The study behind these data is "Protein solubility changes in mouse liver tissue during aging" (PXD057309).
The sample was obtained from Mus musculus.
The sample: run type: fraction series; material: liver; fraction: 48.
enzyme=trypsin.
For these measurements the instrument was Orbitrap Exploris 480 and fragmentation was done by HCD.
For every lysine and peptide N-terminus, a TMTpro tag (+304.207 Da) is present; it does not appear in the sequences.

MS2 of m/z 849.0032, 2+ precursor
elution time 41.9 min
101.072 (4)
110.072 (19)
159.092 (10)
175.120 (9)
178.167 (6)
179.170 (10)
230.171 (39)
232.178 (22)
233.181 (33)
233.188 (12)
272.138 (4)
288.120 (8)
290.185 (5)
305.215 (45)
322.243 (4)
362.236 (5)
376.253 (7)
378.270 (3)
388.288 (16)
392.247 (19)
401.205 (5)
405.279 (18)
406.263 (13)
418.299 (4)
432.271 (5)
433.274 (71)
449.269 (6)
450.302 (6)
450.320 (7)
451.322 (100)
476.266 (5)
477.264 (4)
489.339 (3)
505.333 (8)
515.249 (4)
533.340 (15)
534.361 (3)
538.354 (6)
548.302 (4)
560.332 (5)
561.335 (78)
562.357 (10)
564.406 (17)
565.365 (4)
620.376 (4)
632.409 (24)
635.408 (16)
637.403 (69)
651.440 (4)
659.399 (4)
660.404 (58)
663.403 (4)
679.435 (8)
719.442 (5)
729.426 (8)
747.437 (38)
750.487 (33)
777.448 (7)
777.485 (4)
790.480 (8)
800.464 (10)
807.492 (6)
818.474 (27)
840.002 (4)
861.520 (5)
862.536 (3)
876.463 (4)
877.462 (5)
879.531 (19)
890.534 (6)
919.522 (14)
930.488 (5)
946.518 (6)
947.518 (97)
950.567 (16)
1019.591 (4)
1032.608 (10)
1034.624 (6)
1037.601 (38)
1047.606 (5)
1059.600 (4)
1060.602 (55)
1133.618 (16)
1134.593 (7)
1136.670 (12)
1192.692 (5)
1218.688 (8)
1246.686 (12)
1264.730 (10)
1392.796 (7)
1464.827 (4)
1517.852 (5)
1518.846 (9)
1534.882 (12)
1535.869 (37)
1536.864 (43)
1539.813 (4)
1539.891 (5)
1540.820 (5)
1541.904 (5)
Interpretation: QQVSAELWK, probability 99%
Modifications: only the fixed ones; Elemental formula: C65[13C]14H127N15[15N]4O21; Error: +6.7 ppm; Share of listed intensity explained: 62%; Cleavages seen: 8 of 8; Protein: Tyrosine-protein kinase BAZ1B (Baz1b, Q9Z277); Position in protein: 771-779; Taxon: Mus musculus; Measured neutral mass: 1695.992 Da; Order not shown by the fragments: none
Assigned peaks: 451.322 y1, 947.518 b6, 561.335 b2, 433.274 b1, 637.403 y2, 660.404 b3, 1060.602 b7, 305.215 tag ion, 1037.601 y6, 747.437 b4, 750.487 y3, 818.474 b5, 632.409 a3, 879.531 y4, 405.279 a1, 950.567 y5, 533.340 a2, 919.522 a6, 1136.670 y7, 1246.686 b8, 1032.608 a7, 1264.730 y8, 800.464 b5-H2O, 159.092 immonium W, 729.426 b4-H2O, 288.120 internal-SAE, 790.480 a5, 1218.688 a8, 719.442 a4, 930.488 b6-NH3, 861.520 y4-H2O, 401.205 internal-SAEL, 1019.591 y6-H2O, 840.002 p-H2O++, 620.376 y2-NH3, 101.072 immonium Q